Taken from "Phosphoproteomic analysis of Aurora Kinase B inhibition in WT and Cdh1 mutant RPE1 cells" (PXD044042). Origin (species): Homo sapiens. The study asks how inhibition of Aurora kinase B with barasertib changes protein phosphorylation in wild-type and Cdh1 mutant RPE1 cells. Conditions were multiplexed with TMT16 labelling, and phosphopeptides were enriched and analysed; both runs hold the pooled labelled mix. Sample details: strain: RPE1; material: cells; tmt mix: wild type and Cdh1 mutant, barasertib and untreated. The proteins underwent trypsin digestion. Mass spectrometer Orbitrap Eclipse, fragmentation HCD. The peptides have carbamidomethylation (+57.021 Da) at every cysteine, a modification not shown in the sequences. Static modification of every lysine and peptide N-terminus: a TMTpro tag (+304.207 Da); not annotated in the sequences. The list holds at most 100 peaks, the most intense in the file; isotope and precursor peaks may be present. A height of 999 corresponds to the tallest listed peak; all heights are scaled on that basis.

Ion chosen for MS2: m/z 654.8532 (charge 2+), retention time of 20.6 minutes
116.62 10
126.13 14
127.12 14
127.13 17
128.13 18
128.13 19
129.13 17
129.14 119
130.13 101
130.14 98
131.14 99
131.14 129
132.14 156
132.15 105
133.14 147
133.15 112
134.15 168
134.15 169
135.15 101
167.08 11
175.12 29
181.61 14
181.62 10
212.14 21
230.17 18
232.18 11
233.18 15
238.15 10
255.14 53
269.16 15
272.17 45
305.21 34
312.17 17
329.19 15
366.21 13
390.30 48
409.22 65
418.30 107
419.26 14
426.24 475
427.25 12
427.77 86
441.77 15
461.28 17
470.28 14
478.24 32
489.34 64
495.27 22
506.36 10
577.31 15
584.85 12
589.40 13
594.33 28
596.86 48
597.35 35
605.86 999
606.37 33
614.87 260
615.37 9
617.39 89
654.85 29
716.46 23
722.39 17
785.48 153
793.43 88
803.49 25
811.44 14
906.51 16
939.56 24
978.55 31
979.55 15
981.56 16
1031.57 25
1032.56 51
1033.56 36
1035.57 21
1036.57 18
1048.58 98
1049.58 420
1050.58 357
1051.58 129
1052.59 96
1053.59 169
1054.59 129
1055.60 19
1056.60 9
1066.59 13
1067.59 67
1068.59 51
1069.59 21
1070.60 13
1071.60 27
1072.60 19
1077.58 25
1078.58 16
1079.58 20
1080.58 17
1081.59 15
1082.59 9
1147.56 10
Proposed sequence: IAQVS(ph)PGPR [0.99]
Precursor mass error: -0.4 ppm
Intensity explained: 60%
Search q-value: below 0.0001
Organism: Homo sapiens
Explained peaks: 605.86 is precursor-H3PO4 2+, 426.24 is y4, 134.15 is tag reporter, 134.15 is tag reporter, 132.14 is tag reporter, 785.48 is b5-H3PO4, 133.14 is tag reporter, 131.14 is tag reporter, 129.14 is tag reporter, 133.15 is tag reporter, 418.30 is b1, 132.15 is tag reporter, 130.13 is tag reporter, 135.15 is tag reporter, 131.14 is tag reporter, 130.14 is tag reporter, 617.39 is b3, 793.43 is y8-H3PO4, 409.22 is y4-NH3, 489.34 is b2, 255.14 is y2-NH3, 390.30 is a1, 272.17 is y2, 305.21 is tag ion, 606.37 is precursor-H3PO4 2+ iso1, 654.85 is precursor 2+, 175.12 is y1, 594.33 is y6-H3PO4, 939.56 is b7-H3PO4, 716.46 is b4, 495.27 is y5-H3PO4, 128.13 is tag reporter, 128.13 is tag reporter, 312.17 is y3-NH3, 127.13 is tag reporter, 129.13 is tag reporter, 722.39 is y7-H3PO4, 329.19 is y3, 126.13 is tag reporter, 127.12 is tag reporter, 589.40 is a3, 427.25 is y4 iso1